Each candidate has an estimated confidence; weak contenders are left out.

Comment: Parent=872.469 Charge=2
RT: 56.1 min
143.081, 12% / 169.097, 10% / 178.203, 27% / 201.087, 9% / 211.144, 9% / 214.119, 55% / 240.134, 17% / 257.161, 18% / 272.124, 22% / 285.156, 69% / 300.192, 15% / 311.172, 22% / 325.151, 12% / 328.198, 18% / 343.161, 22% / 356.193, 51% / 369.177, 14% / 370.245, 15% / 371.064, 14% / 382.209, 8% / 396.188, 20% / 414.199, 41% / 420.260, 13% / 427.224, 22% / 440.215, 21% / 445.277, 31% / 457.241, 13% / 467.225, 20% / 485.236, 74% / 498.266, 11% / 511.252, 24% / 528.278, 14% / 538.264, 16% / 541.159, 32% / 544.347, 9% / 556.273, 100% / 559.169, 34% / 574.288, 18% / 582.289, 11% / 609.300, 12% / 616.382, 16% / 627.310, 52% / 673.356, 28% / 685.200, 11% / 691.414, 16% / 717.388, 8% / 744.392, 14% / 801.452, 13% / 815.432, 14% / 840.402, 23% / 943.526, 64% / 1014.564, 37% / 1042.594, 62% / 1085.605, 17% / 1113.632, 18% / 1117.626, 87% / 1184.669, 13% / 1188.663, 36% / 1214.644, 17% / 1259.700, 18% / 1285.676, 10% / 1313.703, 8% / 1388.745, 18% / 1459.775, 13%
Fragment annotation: b2 = 143.081; internal AP = 169.097; internal AE = 201.087; b3 = 214.119; internal AAP = 240.134; a4 = 257.161; internal AAE = 272.124; b4 = 285.156; a5 = 328.198; internal AAAE = 343.161; b5 = 356.193; internal EAAP = 369.177; internal VKAA = 370.245; y5 = 445.277; a6 = 457.241; b6-H2O = 467.225; b6 = 485.236; a7 = 528.278; b7-H2O = 538.264; y6 = 544.347; b7 = 556.273; internal PTEVF = 574.288; b8-H2O = 609.300; b8 = 627.310; internal PTEVFV = 673.356; y7 = 691.414; y11 = 1117.626; y12 = 1188.663; y13 = 1259.700; y14 = 1388.745; y15 = 1459.775
First choice: AAAAAEAAPTEVFVKAAVG (high, 99%)
PTMs: none
Formula: C78H126N20O25
Theoretical neutral mass: 1742.9203 Da
Share of listed intensity explained: 57%
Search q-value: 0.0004
Protein: DHAR class glutathione S-transferase (DHAR1, K9Y386)
Residues: 63-81
Species: Physcomitrium patens
Neutral mass: 1742.923 Da
Stretches of unproven order: P9-V12, K15-G19

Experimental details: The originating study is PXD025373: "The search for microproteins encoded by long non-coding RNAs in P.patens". The sample was sourced from Physcomitrium patens. These are peptides measured without any protease digest. Setup: Q Exactive HF, HCD.